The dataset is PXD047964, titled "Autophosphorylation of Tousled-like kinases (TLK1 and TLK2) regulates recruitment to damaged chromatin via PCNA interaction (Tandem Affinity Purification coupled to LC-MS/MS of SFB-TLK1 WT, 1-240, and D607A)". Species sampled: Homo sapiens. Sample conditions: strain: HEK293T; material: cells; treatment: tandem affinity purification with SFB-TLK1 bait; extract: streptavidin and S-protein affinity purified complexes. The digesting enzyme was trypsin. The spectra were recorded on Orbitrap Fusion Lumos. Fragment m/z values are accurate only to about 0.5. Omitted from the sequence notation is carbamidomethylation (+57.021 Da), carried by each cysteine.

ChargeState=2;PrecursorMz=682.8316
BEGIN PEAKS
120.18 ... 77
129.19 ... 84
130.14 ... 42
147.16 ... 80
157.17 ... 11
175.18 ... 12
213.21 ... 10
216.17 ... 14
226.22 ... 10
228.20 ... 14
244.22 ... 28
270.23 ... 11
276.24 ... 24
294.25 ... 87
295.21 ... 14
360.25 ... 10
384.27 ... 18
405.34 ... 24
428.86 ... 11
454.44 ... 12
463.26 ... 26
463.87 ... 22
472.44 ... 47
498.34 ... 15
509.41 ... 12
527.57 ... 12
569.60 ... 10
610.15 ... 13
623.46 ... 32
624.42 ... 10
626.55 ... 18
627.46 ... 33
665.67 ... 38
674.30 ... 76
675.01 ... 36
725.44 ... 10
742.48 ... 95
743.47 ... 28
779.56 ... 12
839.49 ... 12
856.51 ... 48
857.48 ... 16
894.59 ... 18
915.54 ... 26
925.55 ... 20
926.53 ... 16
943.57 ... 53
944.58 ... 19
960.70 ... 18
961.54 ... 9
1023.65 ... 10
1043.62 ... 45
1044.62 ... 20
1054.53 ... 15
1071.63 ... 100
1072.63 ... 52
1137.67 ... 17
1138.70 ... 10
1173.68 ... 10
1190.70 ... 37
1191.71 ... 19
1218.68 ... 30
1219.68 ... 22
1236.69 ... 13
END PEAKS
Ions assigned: 120.18 imm(F), 129.19 a1, 147.16 y1, 270.23 b2, 276.24 y2-H2O, 294.25 y2, 384.27 b3, 405.34 y3-NH3, 428.86 b7²⁺, 472.44 b8²⁺, 498.34 b4, 509.41 y4, 623.46 y5, 624.42 y5 13C, 627.46 b5, 674.30 precursor-H2O²⁺, 725.44 b6-NH3, 742.48 b6, 743.47 b6 13C, 839.49 b7-NH3, 856.51 b7, 857.48 b7 13C, 915.54 a8, 925.55 b8-H2O, 943.57 b8, 944.58 b8 13C, 1054.53 b9-NH3, 1071.63 b9, 1072.63 b9 13C, 1218.68 b10, 1219.68 b10 13C
Interpretation: RINNEDNSQFK - 99%
Calculated mass: 1363.6480 Da | Mass error: +0.4 ppm | Matched intensity: 66% | Cleavages seen: 9 of 10 | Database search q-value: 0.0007 | Protein match: Serine/threonine-protein kinase tousled-like 1 (TLK1, Q9UKI8) | Location: 437-447 | Observed mass: 1363.649 Da